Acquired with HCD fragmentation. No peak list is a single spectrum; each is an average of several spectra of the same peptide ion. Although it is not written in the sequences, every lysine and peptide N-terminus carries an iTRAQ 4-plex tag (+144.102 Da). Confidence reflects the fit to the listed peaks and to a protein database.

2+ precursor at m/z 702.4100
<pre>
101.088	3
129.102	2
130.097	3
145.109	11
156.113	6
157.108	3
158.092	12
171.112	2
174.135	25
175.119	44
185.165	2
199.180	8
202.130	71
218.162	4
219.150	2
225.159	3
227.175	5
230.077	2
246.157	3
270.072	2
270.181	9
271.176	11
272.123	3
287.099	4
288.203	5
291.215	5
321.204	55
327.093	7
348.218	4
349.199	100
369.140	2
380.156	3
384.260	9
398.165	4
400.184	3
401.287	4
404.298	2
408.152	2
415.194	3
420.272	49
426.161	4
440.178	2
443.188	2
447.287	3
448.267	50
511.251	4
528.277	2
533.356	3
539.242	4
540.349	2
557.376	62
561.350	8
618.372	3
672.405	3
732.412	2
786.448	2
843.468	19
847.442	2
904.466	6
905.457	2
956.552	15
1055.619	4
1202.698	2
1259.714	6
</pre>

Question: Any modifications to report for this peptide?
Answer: Negative.

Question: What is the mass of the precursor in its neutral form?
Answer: 1402.805 Da = 2 × (m/z − 1.00728).

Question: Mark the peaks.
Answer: 175.12 y1 +R, 288.20 y2 +L, 401.29 y3 +L, 557.38 y5 +GV, 672.41 y6 +D, 786.45 y7 +N, 843.47 y8 +G, 956.55 y9 +L, 1055.62 y10 +V, 1202.70 y11 +F, 202.13 b1 +G, 349.20 b2 +F, 448.27 b3 +V, 561.35 b4 +L, 618.37 b5 +G, 732.41 b6 +N, 847.44 b7 +D, 904.47 b8 +G, 157.11 y1-H2O, 158.09 y1-NH3, 271.18 y2-NH3, 384.26 y3-NH3, 540.35 y5-NH3, 174.14 a1, 321.20 a2, 420.27 a3, 533.36 a4, 171.11 internal LG, 199.18 internal LL-CO, 227.18 internal LL, 230.08 internal ND, 270.18 internal VLG, 272.12 internal DGV, 287.10 internal GND, 400.18 internal LGND, 145.11 intact tag, 905.46 b8 iso1

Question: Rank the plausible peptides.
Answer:
* GFVLGNDGVLLR	99%

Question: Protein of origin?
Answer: Photosystem II stability/assembly factor HCF136, chloroplastic (HCF136, O82660), residues 389 to 400.

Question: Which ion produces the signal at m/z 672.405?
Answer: m/z 672.405 = y6; the last 6 residues (DGVLLR), charge 1+.

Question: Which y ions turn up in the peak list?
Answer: y1, y2, y3, y5, y6, y7, y8, y9, y10 and y11.

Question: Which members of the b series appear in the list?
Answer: b1, b2, b3, b4, b5, b6, b7 and b8.